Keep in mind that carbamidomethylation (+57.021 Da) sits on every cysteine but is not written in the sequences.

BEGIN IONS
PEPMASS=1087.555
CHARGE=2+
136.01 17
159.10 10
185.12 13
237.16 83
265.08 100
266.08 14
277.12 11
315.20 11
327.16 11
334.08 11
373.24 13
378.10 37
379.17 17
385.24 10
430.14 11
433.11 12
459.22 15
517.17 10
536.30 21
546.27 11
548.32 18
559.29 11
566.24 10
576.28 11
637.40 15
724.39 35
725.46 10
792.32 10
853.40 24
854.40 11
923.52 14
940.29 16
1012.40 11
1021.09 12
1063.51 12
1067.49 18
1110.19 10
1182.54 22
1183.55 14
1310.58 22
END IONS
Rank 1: TYLVNSWQDTIESTYLLK [secure]
Intensity explained: 64%
Protein: Protein serine/threonine phosphatases (Tery_3297, Q10ZB9)
Order not fixed by the main ion series: T1-Y2, V4-N5, S6-W7, T10-I11, L16-K18
Fragment annotation: 265.08 [b2] | 237.16 [a2] | 378.10 [b3] | 724.39 [y6] | 853.40 [y7] | 1310.58 [y11] | 1182.54 [y10] | 536.30 [y4] | 1067.49 [y9] | 136.01 [immonium Y] | 459.22 [b4-18] | 637.40 [y5] | 1183.55 [y10 isotope] | 373.24 [y3] | 854.40 [y7 isotope] | 725.46 [y6 isotope] | 792.32 [y13(2+)] | 159.10 [immonium W]

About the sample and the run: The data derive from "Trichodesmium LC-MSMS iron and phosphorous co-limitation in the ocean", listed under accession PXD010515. The specimen is from Trichodesmium erythraeum IMS101. Proteins extracted, embedded in polyacrylamide tube gel, reduced, alkylated, trypsin digested, peptides extracted; label-free LC-MS/MS on Orbitrap Fusion. Sample details: strain: IMS101. Proteins were cut into peptides with trypsin. Mass spectrometer: Orbitrap Fusion. The fragment scans are low resolution (about ±0.5 m/z).